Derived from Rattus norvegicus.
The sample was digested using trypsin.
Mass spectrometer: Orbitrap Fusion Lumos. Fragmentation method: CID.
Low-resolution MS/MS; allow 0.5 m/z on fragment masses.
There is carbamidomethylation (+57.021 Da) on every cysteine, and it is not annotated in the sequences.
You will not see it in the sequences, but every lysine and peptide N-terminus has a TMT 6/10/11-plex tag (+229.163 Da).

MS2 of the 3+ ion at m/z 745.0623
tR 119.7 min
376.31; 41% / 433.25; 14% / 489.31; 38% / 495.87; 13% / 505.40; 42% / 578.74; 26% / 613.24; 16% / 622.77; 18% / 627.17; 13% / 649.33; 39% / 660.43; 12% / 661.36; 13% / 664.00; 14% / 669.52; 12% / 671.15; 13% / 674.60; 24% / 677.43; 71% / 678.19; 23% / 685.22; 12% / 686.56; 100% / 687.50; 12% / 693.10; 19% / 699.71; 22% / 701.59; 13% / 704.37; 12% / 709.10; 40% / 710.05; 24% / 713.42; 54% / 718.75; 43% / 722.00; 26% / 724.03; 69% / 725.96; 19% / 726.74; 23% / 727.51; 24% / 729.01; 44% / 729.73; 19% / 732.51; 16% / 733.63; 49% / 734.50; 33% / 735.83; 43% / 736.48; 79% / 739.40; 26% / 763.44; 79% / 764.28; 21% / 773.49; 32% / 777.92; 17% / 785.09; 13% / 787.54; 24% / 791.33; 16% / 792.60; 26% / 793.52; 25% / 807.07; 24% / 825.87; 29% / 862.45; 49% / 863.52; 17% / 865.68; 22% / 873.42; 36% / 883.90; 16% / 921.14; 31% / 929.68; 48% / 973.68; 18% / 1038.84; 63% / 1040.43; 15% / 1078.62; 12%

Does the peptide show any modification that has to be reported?
None to report.

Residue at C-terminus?
It is lysine (K).

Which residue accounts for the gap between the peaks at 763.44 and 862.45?
The spacing of 99.01 matches valine (V), whose residue mass is 99.07.

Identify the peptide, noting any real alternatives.
GQHLSEQFSQVNCLK
Assignment confidence: secure

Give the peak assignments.
376.31  y(1) +K
489.31  y(2) +L
649.33  y(3) +C
763.44  y(4) +N
862.45  y(5) +V
495.87  y(6)++ +Q
785.09  y(11)++
505.40  b(7)++
578.74  b(8)++ +F
622.77  b(9)++ +S
686.56  b(10)++ +Q
735.83  b(11)++ +V
929.68  b(14)++ +NCL
613.24  b(9)-H2O++ or y(8)++
764.28  y(4) isotope
863.52  y(5) isotope